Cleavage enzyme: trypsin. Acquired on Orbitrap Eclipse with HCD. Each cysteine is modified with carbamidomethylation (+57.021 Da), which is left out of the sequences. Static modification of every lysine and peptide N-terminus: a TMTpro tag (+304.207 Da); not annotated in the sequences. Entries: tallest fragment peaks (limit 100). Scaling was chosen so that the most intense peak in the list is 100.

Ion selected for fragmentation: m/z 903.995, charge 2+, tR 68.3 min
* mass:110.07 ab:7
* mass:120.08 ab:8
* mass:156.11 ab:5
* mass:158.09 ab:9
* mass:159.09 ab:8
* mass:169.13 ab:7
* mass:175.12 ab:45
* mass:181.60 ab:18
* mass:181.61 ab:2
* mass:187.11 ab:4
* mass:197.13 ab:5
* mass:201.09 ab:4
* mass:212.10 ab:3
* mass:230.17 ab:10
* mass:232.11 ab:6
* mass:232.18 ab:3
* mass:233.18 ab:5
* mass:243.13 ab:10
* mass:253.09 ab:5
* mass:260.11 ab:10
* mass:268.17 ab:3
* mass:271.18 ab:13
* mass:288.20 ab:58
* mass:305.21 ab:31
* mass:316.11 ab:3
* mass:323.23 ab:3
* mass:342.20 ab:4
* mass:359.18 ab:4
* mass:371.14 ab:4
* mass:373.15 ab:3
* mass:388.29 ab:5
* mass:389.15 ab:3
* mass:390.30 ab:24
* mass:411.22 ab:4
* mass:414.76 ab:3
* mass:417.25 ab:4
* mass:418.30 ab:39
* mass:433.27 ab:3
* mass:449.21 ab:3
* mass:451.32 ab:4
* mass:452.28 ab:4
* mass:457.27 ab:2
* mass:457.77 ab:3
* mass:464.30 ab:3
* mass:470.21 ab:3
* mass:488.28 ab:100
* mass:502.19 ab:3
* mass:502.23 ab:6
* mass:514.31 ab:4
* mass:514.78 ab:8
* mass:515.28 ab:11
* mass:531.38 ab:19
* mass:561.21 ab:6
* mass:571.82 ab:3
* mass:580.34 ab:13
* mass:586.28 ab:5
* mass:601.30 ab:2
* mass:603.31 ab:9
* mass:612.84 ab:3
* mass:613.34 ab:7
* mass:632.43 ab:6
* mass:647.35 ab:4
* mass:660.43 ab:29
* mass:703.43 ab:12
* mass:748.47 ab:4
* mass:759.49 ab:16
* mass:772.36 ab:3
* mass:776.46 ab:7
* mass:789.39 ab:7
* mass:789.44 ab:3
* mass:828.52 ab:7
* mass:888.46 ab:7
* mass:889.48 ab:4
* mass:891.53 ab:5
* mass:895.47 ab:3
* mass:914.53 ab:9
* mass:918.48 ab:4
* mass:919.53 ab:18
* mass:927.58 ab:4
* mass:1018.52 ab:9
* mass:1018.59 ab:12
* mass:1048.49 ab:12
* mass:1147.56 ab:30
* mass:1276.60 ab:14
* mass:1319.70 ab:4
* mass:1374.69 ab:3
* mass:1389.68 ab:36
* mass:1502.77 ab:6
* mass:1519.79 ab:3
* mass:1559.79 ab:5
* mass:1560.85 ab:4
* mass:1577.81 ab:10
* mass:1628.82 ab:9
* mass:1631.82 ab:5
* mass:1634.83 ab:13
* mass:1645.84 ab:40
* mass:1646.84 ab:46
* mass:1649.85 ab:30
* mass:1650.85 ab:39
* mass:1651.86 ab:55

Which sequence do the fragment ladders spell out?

The 2+ precursor at m/z 903.995 corresponds to a neutral mass of 1805.975 Da.

y ions, from the C-terminus, starting at water plus a proton (19.018):
y1 175.12: +156.10 = R
y2 288.20: +113.08 = L/I
y3 417.25: +129.05 = E
y4 488.28: +71.03 = A
y5 603.31: +115.03 = D
y6 789.39: +186.08 = W
y7 888.46: +99.07 = V
y8 1048.49: +160.03 = C(+57.02)
y9 1147.56: +99.07 = V
y10 1276.60: +129.04 = E
y11 1389.68: +113.08 = L/I
Remainder from the last y ion to MH+: 417.30 = L/I with the terminal +304.21

In the b series, reading runs from the N-terminus and begins at a proton (1.007):
b1 418.30: +417.29 = L/I with the terminal +304.21
b2 531.38: +113.08 = L/I
b3 660.43: +129.05 = E
b4 759.49: +99.06 = V
b5 919.53: +160.04 = C(+57.02)
b6 1018.59: +99.06 = V
b8 1319.70: +301.11 = possibly D + W (order not shown)
b10 1519.79: +200.09 = possibly A + E (order not shown)
The last b ion falls 269.18 short of MH+ minus water, which corresponds to possibly L/I + R (order not shown)

The peptide matched here is ILEVCVWDAELR; its mass is calculated as 1805.967 Da. Note that the steps do not separate L from I.

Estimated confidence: confident
Labelled peaks:
y1-NH3: 158.09
immonium W: 159.09
y1: 175.12
int. AE: 201.09
int. VC-CO: 232.11
int. LE: 243.13
int. VC: 260.11
y2-NH3: 271.18
y2: 288.20
intact tag: 305.21
int. DAE: 316.11
int. LEV: 342.20
int. VCV: 359.18
int. EVC-H2O: 371.14
int. WDA: 373.15
int. EVC: 389.15
a1: 390.30
y3: 417.25
b1: 418.30
y4: 488.28
int. WDAE: 502.19
int. LEVC: 502.23
b2: 531.38
int. CVWD: 561.21
y5-NH3: 586.28
y5: 603.31
a3: 632.43
b3: 660.43
b4: 759.49
y6-NH3: 772.36
y6: 789.39
y7: 888.46
a5: 891.53
precursor-NH3²⁺: 895.47
b5: 919.53
b6: 1018.59
y8: 1048.49
y9: 1147.56
y10: 1276.60
b8: 1319.70
y11: 1389.68
b10: 1519.79